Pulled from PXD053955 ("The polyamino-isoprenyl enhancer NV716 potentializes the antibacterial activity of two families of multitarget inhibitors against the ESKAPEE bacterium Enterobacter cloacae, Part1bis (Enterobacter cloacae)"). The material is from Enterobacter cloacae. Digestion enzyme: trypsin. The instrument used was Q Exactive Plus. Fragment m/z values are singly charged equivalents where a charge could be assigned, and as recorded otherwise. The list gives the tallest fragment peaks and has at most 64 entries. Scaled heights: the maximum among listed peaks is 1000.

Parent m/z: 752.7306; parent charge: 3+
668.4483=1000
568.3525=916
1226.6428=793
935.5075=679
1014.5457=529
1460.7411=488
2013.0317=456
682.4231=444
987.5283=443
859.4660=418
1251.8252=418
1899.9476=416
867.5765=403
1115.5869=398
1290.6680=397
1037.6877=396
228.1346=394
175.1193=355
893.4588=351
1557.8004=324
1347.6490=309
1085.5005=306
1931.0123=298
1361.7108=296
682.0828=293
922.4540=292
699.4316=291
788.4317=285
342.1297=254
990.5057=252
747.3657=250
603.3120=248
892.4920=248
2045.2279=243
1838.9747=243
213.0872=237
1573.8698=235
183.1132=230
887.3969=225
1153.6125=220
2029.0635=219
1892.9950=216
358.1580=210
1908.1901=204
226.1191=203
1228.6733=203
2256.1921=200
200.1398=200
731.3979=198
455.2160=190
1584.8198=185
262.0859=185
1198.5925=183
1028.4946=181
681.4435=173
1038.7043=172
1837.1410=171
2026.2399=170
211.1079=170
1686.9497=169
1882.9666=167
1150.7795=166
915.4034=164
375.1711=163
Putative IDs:
#1 IN[Deamidated]PDEILVAHDELDLPPGVAK (low)
Fragment ions: 200.1398 y2-H2O, 211.1079 b2-H2O, 228.1346 internal GVA, 342.1297 internal PDE, 455.2160 internal PDEI, 568.3525 y6, 681.4435 y7, 893.4588 b16²⁺, 1014.5457 y19²⁺, 1153.6125 y11, 1290.6680 y12, 1347.6490 b12, 1361.7108 y13, 1460.7411 b13, 1573.8698 y15, 1686.9497 y16, 1882.9666 b17, 1931.0123 y18, 2256.1921 precursor